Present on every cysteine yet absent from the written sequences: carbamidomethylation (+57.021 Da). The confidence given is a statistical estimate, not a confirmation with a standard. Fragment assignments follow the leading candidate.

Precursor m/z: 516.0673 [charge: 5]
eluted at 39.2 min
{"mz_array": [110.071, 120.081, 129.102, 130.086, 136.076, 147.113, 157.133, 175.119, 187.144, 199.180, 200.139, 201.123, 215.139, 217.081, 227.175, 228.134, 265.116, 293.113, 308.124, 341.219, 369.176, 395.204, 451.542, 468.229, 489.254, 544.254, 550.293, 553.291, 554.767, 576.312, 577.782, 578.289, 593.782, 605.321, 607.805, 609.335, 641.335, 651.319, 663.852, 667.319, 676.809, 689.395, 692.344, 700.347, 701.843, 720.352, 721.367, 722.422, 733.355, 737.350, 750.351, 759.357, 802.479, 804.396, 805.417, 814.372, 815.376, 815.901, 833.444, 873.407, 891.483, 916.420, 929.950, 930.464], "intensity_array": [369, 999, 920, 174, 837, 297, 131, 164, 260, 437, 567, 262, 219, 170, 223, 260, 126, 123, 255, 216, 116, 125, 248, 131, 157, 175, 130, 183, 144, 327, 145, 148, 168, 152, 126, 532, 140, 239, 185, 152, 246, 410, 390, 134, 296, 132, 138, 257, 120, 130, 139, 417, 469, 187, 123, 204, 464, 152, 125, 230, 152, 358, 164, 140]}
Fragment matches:
175.119	y1 +R
641.335	y5
891.483	y7 +HL
550.293	y9++ +HA
607.805	y10++ +D
651.319	y11++ +S
701.843	y12++ +T
468.229	y12+++
759.357	y13++ +D
815.901	y14++ +L
873.407	y15++ +D
929.950	y16++ +I
227.175	b2 +IL
750.351	y13-H2O++
199.180	a2
110.071	imm(H)
136.076	imm(Y)
What it could be:
1. ILAKYEIDLDTSDHAHLEHISR 99%
Intensity explained: 27%
Bond coverage: 12 of 21
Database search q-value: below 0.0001
Protein match: ATP-dependent 6-phosphofructokinase, muscle type (Pfkm, P47857)
Position in protein: 751-772
Measured neutral mass: 2575.300 Da

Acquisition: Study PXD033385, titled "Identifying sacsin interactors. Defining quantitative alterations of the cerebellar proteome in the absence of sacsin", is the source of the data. Species in the dataset: Homo sapiens and Mus musculus. Sample conditions: strain: C57BL/6; material: cerebellum; genotype: Sacs knockout; extract: whole tissue lysate (8 M urea); method: Orbitrap Exploris 480. Proteins were proteolysed with trypsin. The spectra were recorded with HCD fragmentation.